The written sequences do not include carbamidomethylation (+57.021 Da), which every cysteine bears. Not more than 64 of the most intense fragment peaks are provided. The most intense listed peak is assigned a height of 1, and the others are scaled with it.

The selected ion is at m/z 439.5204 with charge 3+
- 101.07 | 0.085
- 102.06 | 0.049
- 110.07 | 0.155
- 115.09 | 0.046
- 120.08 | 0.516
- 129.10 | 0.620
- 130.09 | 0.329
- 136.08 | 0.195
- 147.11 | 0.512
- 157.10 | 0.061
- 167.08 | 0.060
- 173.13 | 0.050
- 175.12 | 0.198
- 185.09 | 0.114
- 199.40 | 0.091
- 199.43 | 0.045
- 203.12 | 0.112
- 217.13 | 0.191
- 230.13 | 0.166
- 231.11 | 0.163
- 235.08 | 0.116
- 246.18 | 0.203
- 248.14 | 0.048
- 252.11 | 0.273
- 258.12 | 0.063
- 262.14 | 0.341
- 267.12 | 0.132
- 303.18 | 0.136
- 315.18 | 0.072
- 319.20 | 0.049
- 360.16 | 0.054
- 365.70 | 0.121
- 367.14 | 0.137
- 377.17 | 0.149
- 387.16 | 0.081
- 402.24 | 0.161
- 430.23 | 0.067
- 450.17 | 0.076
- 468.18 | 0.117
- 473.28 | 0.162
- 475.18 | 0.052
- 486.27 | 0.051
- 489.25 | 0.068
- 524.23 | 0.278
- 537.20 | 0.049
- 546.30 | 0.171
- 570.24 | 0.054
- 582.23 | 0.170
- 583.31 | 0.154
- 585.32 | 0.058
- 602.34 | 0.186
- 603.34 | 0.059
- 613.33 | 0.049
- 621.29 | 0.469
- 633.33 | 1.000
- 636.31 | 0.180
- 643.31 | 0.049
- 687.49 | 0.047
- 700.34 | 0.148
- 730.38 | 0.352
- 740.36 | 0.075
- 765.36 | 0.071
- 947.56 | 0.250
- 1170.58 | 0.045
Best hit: NHDTNNPFDDK
Chance of being right: 99%
Close rivals: none close
Mods: none | Chemical formula: C54H77N17O22 | Calculated mass: 1315.5429 Da | Error: -2.7 ppm | Intensity explained: 42% | Bond coverage: 9 of 10 | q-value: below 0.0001 | From protein: Putative membrane traffic protein (G4V9S3) | Species: Schistosoma mansoni | Observed mass: 1315.539 Da | Residues the ladder does not order: N1-H2
Peak annotations:
  110.07 imm. H
  120.08 imm. F
  129.10 y1-H2O
  130.09 y1-NH3
  147.11 y1
  235.08 b2-NH3
  252.11 b2
  262.14 y2
  360.16 internal-PFD
  367.14 b3
  377.17 y3
  450.17 b4-H2O
  468.18 b4
  475.18 internal-PFDD
  524.23 y4
  582.23 b5
  621.29 y5

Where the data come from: This one is from Schistosoma mansoni. Conditions of this sample: material: esophageal fragment of adult worm; time: adult, 45 days after mouse infection. The digest was prepared with trypsin. Mass spectrometer: Q Exactive HF.